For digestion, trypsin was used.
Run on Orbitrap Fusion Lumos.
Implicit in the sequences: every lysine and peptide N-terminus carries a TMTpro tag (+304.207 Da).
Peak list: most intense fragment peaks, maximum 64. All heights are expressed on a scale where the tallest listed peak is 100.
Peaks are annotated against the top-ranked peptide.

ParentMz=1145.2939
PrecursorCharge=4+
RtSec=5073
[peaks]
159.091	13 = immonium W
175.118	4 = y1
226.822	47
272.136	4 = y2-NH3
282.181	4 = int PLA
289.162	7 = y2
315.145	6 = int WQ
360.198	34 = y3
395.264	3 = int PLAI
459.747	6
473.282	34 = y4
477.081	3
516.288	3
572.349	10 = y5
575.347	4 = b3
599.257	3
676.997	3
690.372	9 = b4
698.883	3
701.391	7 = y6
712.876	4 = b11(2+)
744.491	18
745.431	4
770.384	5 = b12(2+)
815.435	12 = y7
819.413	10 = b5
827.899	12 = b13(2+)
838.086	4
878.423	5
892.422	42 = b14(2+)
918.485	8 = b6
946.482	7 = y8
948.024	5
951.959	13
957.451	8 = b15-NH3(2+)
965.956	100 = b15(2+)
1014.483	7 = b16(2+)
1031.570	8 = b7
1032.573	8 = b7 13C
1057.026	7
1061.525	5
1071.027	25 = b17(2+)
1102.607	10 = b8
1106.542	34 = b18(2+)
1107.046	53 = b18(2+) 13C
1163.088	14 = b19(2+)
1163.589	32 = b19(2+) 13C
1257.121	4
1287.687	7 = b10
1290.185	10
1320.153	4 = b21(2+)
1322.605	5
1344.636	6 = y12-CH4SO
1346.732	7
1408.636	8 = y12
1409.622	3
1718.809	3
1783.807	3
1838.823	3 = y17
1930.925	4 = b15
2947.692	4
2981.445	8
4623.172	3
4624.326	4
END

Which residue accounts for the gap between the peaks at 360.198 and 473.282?
A residue mass of 113.084, that of leucine or isoleucine (L/I), matches the observed gap of 113.084.

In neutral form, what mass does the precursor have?
The expression (m/z − 1.00728) × 4 evaluates to 4577.146 Da.

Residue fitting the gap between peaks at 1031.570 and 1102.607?
Delta = 71.037; match: alanine (A) (residue mass 71.037).

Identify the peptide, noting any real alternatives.
QAADEVLAGQHDDEFPLAIWQTGSGTQSNM(ox)NMNEVLANR
Conf.: highly likely
Could also be: QAADEVLAGQHDDEFPLAIWQTGSGTQSNMNM(ox)NEVLANR - less likely
Localization is not certain.

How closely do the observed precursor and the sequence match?
The calculated value is m/z 1145.2951, and the resulting error is -1.0 ppm.

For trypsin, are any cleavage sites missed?
Count: 0.

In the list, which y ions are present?
y1, y2, y3, y4, y5, y6, y7, y8, y12 and y17.

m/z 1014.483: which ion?
It is b16(2+) at m/z 1014.483: the first 16 residues (QAADEVLAGQHDDEFP), charge 2+.